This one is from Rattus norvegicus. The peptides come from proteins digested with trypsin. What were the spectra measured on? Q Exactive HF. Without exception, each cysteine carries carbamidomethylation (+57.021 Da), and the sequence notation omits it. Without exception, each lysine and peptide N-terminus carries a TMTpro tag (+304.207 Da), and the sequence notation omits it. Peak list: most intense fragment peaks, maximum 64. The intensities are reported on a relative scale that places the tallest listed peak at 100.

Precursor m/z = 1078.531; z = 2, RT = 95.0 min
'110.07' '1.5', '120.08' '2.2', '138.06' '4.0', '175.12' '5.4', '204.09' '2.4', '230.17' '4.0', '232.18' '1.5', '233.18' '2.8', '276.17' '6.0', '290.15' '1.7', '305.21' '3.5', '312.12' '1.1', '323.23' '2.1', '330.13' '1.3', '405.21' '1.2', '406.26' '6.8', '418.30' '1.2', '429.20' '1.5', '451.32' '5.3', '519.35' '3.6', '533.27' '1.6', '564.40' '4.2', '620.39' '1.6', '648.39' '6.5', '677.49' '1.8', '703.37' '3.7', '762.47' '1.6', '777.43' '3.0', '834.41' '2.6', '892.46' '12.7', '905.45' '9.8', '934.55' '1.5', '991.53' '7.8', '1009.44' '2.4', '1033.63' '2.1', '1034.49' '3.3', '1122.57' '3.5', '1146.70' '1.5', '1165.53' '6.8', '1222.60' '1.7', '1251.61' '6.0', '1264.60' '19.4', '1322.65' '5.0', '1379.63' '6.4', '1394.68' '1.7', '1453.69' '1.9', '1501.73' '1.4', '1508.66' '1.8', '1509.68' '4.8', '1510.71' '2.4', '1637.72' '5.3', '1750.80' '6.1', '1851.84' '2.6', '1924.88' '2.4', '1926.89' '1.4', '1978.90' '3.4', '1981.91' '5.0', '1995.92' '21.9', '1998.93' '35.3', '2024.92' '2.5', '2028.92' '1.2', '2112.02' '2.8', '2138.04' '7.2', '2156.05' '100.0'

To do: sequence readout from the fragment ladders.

The precursor, m/z 1078.531 with charge state 2+, has neutral mass 2155.047 Da.

In the y series, reading runs from the C-terminus and begins at water plus a proton (19.018):
y1 175.12: +156.10 = R
y2 276.17: +101.05 = T
y3 405.21: +129.04 = E
y4 533.27: +128.06 = Q
y6 703.37: +170.10 = tentatively A + V, or G + L/I, order unknown
y7 834.41: +131.04 = M
y8 905.45: +71.04 = A
y9 1034.49: +129.04 = E
y10 1165.53: +131.04 = M
y11 1264.60: +99.07 = V
y12 1379.63: +115.03 = D
y14 1637.72: +258.09 = possibly E + E
y15 1750.80: +113.08 = L/I
From the final y ion to the full peptide (MH+): 405.25 = T with the terminal +304.21

The b ions, taken from the N-terminus, build up from a proton (1.007):
b1 406.26: +405.25 = T with the terminal +304.21
b2 519.35: +113.09 = L/I
b3 648.39: +129.04 = E
b4 777.43: +129.04 = E
b5 892.46: +115.03 = D
b6 991.53: +99.07 = V
b7 1122.57: +131.04 = M
b8 1251.61: +129.04 = E
b9 1322.65: +71.04 = A
b10 1453.69: +131.04 = M
b11 1510.71: +57.02 = G

Across the two ladders, b 1510.71 to the complement of y 533.27: 113.08 = L/I

The matching peptide is TLEEDVMEAMGIQETR; 2155.046 Da is its calculated mass. Caveat: nothing in these steps tells L from I.

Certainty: 0.99
Ion assignments: [(175.12, "y1"), (276.17, "y2"), (305.21, "intact tag"), (405.21, "y3"), (406.26, "b1"), (519.35, "b2"), (533.27, "y4"), (620.39, "a3"), (648.39, "b3"), (703.37, "y6"), (777.43, "b4"), (834.41, "y7"), (892.46, "b5"), (905.45, "y8"), (991.53, "b6"), (1034.49, "y9"), (1122.57, "b7"), (1165.53, "y10"), (1251.61, "b8"), (1264.60, "y11"), (1322.65, "b9"), (1379.63, "y12"), (1453.69, "b10"), (1510.71, "b11"), (1637.72, "y14"), (1750.80, "y15"), (2156.05, "parent")]